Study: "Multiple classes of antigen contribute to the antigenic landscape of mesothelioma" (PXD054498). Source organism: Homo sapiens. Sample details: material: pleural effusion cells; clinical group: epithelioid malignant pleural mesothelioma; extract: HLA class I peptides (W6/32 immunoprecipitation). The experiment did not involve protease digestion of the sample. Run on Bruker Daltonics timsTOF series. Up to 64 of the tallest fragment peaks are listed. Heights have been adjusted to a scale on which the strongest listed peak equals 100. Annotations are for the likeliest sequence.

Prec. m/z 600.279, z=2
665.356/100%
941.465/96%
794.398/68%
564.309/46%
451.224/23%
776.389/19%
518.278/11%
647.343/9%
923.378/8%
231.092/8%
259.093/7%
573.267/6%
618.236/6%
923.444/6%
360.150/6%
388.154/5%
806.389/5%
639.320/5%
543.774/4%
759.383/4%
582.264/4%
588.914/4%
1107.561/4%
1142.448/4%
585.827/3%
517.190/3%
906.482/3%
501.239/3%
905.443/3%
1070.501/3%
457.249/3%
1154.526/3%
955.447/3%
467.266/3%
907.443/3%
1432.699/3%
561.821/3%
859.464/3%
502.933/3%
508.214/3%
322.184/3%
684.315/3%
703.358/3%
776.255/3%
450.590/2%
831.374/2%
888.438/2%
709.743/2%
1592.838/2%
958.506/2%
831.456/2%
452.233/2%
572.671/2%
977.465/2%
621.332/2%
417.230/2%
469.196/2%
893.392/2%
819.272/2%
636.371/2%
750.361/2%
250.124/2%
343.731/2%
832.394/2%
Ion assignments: 322.18 (y2 +RF); 451.22 (y3 +E); 564.31 (y4 +I); 665.36 (y5 +T); 794.40 (y6 +E); 941.47 (y7 +F); 1070.50 (y8 +E); 259.09 (b2 +EE); 647.34 (y5-18); 776.39 (y6-18); 517.19 (b4-18); 618.24 (b5-18); 231.09 (internal-ET); 452.23 (y3 M+1)
Proposed peptide: EEFETIERF, 99%
Calculated mass: 1198.5506 Da | Bond coverage: 7 of 8 | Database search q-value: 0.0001 | Species: Homo sapiens | Residues the ladder does not order: R8-F9